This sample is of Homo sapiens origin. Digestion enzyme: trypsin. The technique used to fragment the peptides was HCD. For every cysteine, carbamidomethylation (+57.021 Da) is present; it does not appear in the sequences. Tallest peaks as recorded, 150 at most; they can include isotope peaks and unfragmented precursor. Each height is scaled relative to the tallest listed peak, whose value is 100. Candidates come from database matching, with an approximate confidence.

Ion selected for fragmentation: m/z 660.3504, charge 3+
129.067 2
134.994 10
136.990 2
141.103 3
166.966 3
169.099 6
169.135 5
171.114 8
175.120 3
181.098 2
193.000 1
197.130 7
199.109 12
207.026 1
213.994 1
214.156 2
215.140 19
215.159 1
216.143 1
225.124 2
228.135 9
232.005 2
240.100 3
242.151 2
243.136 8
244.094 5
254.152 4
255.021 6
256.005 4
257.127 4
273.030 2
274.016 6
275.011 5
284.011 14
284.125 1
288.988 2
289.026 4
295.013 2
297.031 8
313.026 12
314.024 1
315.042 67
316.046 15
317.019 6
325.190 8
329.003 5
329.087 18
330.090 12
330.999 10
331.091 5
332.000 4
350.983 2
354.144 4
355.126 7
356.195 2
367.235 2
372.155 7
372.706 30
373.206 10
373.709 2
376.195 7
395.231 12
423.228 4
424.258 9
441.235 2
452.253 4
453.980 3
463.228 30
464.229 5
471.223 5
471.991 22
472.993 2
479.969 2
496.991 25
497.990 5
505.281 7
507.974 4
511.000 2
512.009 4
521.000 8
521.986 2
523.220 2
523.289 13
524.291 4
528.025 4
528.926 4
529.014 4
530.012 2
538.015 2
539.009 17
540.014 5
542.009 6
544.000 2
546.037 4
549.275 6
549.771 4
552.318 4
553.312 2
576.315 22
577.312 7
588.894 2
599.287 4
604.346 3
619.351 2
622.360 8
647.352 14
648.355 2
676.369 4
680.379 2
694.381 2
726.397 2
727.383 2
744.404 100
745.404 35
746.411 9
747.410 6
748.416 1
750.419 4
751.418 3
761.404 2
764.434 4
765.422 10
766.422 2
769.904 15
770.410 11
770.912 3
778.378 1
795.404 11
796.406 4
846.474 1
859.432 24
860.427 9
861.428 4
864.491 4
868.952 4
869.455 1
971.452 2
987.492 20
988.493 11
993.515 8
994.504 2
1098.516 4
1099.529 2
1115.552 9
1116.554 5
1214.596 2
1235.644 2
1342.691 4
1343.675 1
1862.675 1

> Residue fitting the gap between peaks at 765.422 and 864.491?
It works out to 99.069, which fits valine (V) (residue mass 99.068).

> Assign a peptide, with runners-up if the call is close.
Q[Deamidated]LPTPVGAVQQDPALSSNR
Conf.: 99%
Other possibilities: none

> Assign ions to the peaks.
internal-GA 129.067, internal-PA-CO 141.103, internal-PA 169.099, internal-PV-CO 169.135, internal-AV 171.114, y1 175.120, internal-PT-H2O 181.098, internal-PV 197.130, internal-PT 199.109, a2 215.140, a2 M+1 216.143, b2-H2O 225.124, internal-VQ 228.135, b2 243.136, internal-QD 244.094, internal-PVG 254.152, internal-QQ 257.127, internal-DPA 284.125, internal-PVGA 325.190, internal-VQQ 356.195, internal-QQD 372.155, y7++ 372.706, y7++ M+1 373.206, y7++ M+2 373.709, y3 376.195, internal-PTPV 395.231, b4-H2O 423.228, internal-PVGAV 424.258, b4 441.235, internal-PTPVG 452.253, y4 463.228, y4 M+1 464.229, internal-VQQD 471.223, internal-PTPVGA 523.289, internal-PTPVGA M+1 524.291, y10-H2O++ 549.275, internal-PVGAVQ 552.318, y5 576.315, b6-H2O 619.351, y6 647.352, y6 M+1 648.355, b7-H2O 676.369, b7 694.381, y7-H2O 726.397, y7-NH3 727.383, y7 744.404, y7 M+1 745.404, y7 M+2 746.411, y7 M+3 747.410, b8 765.422, b8 M+1 766.422, y15++ 769.904, y15++ M+1 770.410, y15++ M+2 770.912, b9-H2O 846.474, y8 859.432, b9 864.491, y17++ 868.952, y17++ M+1 869.455, y9 987.492, y9 M+1 988.493, y10-NH3 1098.516, y10 1115.552, y10 M+1 1116.554, b12 1235.644, y13 1342.691

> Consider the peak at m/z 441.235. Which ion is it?
m/z 441.235 represents b4, namely the first 4 residues (QLPT), charge 1+.

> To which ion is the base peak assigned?
The signal at m/z 744.404 is annotated y7: the last 7 residues (PALSSNR), charge 1+.